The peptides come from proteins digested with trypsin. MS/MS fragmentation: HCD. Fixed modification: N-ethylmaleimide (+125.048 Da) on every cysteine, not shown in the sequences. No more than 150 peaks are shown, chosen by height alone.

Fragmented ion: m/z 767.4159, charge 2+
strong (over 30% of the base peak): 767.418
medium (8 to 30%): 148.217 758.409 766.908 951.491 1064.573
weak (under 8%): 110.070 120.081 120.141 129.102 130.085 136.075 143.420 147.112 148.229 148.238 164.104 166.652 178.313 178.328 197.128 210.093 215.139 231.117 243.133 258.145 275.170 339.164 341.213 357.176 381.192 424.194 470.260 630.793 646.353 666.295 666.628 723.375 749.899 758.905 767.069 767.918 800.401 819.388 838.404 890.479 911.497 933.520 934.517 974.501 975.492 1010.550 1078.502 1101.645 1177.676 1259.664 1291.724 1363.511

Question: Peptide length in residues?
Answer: It has 12 residues.

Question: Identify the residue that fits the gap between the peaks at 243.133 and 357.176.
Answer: The interval measures 114.043 and matches asparagine (N), residue mass 114.043.

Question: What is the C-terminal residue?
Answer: Lysine, symbol K.

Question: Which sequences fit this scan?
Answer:
1) ELNLILDRYEQK: 99%

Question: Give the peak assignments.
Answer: 147.112 y1 | 275.170 y2 | 723.375 y5 | 838.404 y6 | 951.491 y7 | 1064.573 y8 | 646.353 y10++ | 243.133 b2 | 357.176 b3 | 470.260 b4 | 1259.664 b10 | 129.102 y1-H2O | 130.085 y1-NH3 | 258.145 y2-NH3 | 339.164 b3-H2O | 215.139 a2 | 758.409 p-H2O++ | 767.418 p++ | 136.075 immonium Y | 758.905 p-H2O++ isotope | 767.918 p++ isotope

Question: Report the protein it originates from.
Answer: Tryptophan--tRNA ligase, cytoplasmic (RHTO0S_10e04874g, A0A061BDP6, Rhodotorula toruloides), residues 210 to 221 (not unique: other genes encoding it, 1).

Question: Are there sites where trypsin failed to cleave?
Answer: It contains 1, located after R8.